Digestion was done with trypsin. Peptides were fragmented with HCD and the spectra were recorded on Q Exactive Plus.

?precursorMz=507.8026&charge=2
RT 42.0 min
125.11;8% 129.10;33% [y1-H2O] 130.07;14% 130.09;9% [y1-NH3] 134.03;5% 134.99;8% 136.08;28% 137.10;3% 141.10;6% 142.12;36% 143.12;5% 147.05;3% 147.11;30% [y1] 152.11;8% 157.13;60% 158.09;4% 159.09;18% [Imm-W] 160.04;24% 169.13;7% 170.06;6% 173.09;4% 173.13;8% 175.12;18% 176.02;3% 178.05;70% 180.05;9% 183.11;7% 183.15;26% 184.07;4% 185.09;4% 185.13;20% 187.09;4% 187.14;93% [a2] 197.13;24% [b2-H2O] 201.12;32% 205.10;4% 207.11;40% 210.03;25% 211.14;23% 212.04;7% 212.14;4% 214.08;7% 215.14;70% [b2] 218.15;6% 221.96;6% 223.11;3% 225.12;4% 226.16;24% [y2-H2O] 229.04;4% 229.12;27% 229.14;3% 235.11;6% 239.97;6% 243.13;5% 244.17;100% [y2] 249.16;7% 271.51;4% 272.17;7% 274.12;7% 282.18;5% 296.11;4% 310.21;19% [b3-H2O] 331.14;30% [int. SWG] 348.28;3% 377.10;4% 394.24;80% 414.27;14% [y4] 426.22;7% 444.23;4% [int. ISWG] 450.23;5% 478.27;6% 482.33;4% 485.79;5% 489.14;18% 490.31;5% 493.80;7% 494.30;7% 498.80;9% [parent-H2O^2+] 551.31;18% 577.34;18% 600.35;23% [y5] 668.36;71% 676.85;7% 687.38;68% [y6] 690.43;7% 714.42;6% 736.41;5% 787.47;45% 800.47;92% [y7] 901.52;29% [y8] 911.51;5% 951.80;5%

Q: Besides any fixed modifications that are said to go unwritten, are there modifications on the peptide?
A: No modification to report.

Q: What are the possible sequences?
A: LTISWGLPK
Posterior probability: 99%

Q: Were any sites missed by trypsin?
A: Missed cleavages: none.

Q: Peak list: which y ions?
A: y1, y2, y4, y5, y6, y7 and y8.

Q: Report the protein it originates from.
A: RNA-binding region RNP-1 domain-containing protein (DDB_G0279539, B0G128), residues 249 to 257.

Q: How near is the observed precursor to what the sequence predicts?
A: That is an error of -0.3 ppm, since the calculated m/z is 507.8028.